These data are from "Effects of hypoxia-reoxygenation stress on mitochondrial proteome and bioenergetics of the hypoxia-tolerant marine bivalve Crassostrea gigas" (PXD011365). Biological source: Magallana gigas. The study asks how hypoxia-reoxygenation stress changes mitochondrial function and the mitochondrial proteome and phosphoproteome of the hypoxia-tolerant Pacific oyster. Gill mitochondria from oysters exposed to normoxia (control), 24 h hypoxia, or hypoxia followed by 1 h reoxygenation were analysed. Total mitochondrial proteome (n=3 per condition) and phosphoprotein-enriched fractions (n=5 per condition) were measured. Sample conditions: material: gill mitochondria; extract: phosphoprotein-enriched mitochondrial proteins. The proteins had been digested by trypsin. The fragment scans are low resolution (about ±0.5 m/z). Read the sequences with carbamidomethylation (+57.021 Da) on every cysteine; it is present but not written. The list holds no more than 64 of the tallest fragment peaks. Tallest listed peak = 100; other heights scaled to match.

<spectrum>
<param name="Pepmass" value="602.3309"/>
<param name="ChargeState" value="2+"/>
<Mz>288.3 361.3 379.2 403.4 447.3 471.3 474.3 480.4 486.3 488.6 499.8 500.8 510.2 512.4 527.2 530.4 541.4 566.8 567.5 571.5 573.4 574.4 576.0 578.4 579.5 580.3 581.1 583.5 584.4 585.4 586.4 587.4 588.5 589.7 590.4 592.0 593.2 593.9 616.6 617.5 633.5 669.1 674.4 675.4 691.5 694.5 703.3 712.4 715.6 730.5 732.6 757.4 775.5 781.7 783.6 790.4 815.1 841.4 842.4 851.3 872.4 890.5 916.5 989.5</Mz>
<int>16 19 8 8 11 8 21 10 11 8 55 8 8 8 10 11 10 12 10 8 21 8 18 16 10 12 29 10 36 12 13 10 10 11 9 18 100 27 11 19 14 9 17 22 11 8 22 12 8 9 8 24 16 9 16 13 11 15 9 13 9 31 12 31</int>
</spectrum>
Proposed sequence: LTVDTTVADIR
Probability correct: 0.99
Calculated mass: 1202.6507 Da | Bonds covered: 7 of 10 | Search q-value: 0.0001 | Measured neutral mass: 1202.647 Da | Order taken from the database: L1-T2, A8-D9, I10-R11
Peaks accounted for: 288.3 [y2], 379.2 [y7-H2O^2+], 474.3 [y4], 512.4 [b5-H2O], 530.4 [b5], 573.4 [y5], 574.4 [y5 13C], 593.2 [prec-H2O^2+], 674.4 [y6], 712.4 [b7-H2O], 757.4 [y7-H2O], 775.5 [y7], 890.5 [y8], 916.5 [b9], 989.5 [y9]